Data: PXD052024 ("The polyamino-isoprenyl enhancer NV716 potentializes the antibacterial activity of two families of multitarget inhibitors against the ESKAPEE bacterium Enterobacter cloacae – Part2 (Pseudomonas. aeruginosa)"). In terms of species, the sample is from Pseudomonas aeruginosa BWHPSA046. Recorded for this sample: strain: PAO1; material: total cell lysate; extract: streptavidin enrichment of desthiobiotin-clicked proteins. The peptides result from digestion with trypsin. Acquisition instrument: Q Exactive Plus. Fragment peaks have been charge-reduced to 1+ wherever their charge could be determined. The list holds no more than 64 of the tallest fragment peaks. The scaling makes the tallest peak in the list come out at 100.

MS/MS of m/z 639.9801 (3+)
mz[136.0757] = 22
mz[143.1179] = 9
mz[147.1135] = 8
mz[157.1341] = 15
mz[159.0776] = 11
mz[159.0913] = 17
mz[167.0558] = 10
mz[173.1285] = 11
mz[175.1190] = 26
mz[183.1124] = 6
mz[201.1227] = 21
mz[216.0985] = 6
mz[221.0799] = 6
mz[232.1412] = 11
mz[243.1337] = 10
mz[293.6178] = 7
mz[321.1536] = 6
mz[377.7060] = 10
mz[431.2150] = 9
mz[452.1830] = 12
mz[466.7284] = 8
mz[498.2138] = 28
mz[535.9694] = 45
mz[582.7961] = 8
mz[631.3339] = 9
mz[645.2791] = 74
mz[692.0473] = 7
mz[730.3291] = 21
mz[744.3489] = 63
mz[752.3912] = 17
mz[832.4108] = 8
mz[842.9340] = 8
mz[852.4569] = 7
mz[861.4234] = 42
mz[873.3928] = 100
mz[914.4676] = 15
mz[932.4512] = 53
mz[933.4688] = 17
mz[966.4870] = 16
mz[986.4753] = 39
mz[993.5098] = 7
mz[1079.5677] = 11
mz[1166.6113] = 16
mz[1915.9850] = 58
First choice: EQGHPGAALAIEVFC[+57.0215]YR
How sure: 99%
Modified residues: carbamidomethylation on C15
Chemical formula: C85H128N24O25S
Precursor error: -1.0 ppm
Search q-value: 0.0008
From protein: Acetate kinase (ackA, Q9I5A4)
Residues whose order the peaks leave open: E1-H4, P5-L9, C15-Y16
Marked peaks: y6 (873.3928), y4 (645.2791), y5 (744.3489), b10 (932.4512), b9 (861.4234), y7 (986.4753), y3 (498.2138), y1 (175.1190), imm Y (136.0757), b8-H2O (730.3291), b4 (452.1830), int(IE) (243.1337), b9(2+) (431.2150), b10(2+) (466.7284), y2-NH3 (321.1536)